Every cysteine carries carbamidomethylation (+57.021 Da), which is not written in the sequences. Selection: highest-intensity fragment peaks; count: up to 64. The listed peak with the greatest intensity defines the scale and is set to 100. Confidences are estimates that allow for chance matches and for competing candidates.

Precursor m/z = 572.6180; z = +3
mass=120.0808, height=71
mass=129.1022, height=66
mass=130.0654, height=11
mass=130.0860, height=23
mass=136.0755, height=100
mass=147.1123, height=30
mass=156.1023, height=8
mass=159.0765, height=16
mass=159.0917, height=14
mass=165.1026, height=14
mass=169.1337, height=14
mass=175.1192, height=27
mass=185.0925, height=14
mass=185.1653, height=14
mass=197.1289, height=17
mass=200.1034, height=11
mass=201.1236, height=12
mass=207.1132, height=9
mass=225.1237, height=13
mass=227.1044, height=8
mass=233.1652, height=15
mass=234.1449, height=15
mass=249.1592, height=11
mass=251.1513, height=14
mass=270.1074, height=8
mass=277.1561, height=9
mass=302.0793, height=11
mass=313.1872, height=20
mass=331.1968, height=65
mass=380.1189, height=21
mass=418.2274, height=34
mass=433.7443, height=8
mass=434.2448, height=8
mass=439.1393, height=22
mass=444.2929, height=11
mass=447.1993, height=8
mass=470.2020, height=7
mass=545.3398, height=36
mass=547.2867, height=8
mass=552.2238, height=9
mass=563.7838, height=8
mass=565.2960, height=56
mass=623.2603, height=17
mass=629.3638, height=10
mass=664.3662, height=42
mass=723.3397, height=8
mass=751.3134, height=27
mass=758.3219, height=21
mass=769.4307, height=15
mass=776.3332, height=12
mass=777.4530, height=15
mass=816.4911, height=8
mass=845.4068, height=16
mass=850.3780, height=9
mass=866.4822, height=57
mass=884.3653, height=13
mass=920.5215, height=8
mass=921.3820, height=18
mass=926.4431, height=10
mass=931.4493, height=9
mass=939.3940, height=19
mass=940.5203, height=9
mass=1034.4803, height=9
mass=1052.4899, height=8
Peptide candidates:
  EEAHHTAYLVFSPSK (prob. 0.99)
PTMs: none | Elemental formula: C78H114N20O24 | Mass error: +0.4 ppm | Explained intensity: 54% | Source protein: Alpha-2-macroglobulin (A2M, P01023) | Protein's organism: Homo sapiens | Neutral mass: 1714.832 Da
Ion assignments: y1+ +K 147.1123, y2+ +S 234.1449, y3+ +P 331.1968, y4+ +S 418.2274, y5+ +F 565.2960, y6+ +V 664.3662, y7+ +L 777.4530, y8+ +Y 940.5203, b7+ 776.3332, b8+ +Y 939.3940, b8++ 470.2020, b9+ +L 1052.4899, y1-H2O+ 129.1022, y1-NH3+ 130.0860, y3-H2O+ 313.1872, y5-H2O+ 547.2867, b7-H2O+ 758.3219, b8-H2O+ 921.3820, b9-H2O+ 1034.4803, internal SP 185.0925, internal YL-CO 249.1592, internal YL 277.1561, F immonium 120.0808, Y immonium 136.0755

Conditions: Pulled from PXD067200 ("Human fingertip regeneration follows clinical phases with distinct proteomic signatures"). In terms of species, the sample is from Homo sapiens. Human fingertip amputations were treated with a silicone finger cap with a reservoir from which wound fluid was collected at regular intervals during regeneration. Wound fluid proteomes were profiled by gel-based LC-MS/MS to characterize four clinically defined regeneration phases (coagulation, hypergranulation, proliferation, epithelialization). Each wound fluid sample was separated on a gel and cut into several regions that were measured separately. The sample: material: wound fluid; clinical group: fingertip amputation wound; treatment: silicone finger cap. Proteins were proteolysed with trypsin. Data were collected on Q Exactive HF.